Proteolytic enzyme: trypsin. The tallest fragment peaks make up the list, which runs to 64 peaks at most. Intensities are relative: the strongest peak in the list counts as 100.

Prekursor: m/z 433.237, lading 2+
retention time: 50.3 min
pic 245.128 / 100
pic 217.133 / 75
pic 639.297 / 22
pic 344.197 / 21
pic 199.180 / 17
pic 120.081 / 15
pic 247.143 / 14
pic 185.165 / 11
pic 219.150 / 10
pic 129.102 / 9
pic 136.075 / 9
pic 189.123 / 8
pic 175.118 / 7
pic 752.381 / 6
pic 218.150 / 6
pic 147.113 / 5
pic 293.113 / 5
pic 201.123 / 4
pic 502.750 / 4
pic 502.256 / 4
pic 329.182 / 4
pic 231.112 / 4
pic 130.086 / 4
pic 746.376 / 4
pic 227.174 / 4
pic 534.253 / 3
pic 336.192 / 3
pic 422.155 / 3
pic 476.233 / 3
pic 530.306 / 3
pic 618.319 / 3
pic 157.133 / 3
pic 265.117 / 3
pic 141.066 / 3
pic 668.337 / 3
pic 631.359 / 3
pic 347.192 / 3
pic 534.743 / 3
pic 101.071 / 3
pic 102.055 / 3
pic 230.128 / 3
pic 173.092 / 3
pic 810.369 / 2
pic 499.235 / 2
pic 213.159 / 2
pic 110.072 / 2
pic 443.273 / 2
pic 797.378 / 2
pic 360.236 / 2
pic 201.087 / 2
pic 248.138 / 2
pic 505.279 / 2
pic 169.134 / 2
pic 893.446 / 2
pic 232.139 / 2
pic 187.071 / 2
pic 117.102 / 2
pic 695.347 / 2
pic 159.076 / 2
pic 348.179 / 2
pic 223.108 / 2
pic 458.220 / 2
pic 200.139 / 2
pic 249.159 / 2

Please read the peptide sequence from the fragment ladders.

Precursor m/z 433.237 at 2+ works out to 864.459 Da neutral mass.

For the y series, read from the C-terminus and start from water plus a proton (19.018):
y1 147.113: +128.095 = K
y2 218.150: +71.037 = A
y3 347.192: +129.042 = E
y4 476.233: +129.041 = E
y5 639.297: +163.064 = Y
y6 752.381: +113.084 = L/I
The whole peptide (MH+) lies 113.09 above the last y ion, matching L/I

LLYEEAK matches; calculated mass 864.459 Da. The steps do not tell L from I, so the letters chosen there are not shown by the ladders.

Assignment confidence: 0.99
Marked peaks:
m/z 147.11: y1
m/z 218.15: y2
m/z 347.19: y3
m/z 476.23: y4
m/z 639.30: y5
m/z 752.38: y6
m/z 227.17: b2
m/z 129.10: y1-H2O
m/z 130.09: y1-NH3
m/z 200.14: y2-H2O
m/z 201.12: y2-NH3
m/z 329.18: y3-H2O
m/z 458.22: y4-H2O
m/z 199.18: a2
m/z 102.06: immonium E
m/z 136.08: immonium Y